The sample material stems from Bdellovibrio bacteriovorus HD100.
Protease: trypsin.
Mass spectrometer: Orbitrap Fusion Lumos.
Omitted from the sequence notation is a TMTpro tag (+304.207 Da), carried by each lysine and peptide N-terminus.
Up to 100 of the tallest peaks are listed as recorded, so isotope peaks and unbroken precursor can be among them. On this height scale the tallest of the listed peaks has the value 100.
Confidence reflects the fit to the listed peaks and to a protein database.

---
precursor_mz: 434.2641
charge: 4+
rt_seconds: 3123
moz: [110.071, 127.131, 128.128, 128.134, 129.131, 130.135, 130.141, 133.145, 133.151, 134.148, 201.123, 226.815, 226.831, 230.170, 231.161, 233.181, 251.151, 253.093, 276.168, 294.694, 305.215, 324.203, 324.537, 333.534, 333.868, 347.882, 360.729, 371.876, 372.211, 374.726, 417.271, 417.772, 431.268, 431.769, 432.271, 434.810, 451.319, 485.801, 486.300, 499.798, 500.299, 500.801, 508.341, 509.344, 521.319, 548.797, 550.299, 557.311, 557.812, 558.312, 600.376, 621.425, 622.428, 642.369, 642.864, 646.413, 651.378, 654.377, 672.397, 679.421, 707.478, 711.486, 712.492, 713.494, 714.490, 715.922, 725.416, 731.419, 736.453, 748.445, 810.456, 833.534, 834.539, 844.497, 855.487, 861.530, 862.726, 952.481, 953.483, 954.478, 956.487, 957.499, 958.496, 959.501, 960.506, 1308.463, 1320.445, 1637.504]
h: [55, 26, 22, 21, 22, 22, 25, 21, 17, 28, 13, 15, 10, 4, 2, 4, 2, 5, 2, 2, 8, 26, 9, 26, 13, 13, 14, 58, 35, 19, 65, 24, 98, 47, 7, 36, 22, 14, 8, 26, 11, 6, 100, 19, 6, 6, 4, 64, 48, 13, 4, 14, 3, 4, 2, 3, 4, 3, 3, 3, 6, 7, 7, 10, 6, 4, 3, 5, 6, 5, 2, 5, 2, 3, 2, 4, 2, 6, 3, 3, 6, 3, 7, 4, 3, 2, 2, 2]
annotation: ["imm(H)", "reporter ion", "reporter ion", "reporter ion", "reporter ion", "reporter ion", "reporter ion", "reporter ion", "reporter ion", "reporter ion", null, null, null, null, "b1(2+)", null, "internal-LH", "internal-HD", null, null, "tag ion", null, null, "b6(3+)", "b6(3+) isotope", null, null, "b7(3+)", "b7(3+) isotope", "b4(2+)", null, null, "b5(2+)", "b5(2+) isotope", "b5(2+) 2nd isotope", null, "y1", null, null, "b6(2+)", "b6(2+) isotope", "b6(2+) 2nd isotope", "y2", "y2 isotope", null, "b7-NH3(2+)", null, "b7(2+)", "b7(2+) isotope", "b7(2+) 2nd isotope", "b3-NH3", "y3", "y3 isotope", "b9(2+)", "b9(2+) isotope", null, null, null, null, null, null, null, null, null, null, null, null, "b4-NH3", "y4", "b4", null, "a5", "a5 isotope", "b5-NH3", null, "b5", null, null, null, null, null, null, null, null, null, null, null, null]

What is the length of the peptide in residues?
Number of residues: 10.

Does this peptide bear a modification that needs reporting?
No, nothing to report.

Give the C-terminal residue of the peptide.
Lysine [K].

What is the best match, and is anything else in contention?
RVGMLHDIGK
Certainty: 99%

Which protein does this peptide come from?
Ribonuclease Y 2 (rny2, Q6ML54), residues 366 to 375.